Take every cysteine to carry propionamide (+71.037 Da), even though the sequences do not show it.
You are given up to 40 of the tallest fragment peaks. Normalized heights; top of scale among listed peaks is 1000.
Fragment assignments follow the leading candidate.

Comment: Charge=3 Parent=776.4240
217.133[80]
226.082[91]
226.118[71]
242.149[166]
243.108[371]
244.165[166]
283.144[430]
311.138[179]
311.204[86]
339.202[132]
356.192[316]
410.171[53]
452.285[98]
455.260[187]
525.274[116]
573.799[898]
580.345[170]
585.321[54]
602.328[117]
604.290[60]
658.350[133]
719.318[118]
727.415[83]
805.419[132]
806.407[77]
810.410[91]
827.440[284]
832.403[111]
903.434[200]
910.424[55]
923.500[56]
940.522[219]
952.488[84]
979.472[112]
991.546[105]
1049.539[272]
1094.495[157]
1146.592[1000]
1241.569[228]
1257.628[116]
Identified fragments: {"y2": 244.165, "y6": 658.350, "y7": 805.419, "y8": 952.488, "y9": 1049.539, "y9^2": 525.274, "y10": 1146.592, "y10^2": 573.799, "b2": 243.108, "b3": 356.192, "b4": 455.260, "b5": 602.328, "b8": 827.440, "b9": 940.522, "y11-NH3": 1257.628, "b2-NH3": 226.082, "b8-NH3": 810.410, "b9-NH3": 923.500, "int QP": 226.118, "int QI": 242.149, "int LQP": 339.202, "int ILQP": 452.285, "int PAGILQ": 580.345}
Best candidate: NQIVFPAGILQPPFFSAQQPK (confident)
Modified residues: none | Molecular formula: C111H167N27O28 | Precursor error: +1.2 ppm | Share of listed intensity explained: 71% | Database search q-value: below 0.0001 | Protein's organism: Bos taurus | Precursor neutral mass: 2326.250 Da | Order taken from the database: N1-Q2, P6-G8, L10-Q11, S16-Q19, P20-K21

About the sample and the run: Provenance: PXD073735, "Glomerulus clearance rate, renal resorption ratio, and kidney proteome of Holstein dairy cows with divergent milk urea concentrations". The sample was sourced from Bos taurus. The sample: strain: German Holstein; material: kidney cortex and medulla; medium: total mixed ration, 15% crude protein. The proteins underwent trypsin digestion. Instrument = Q Exactive HF.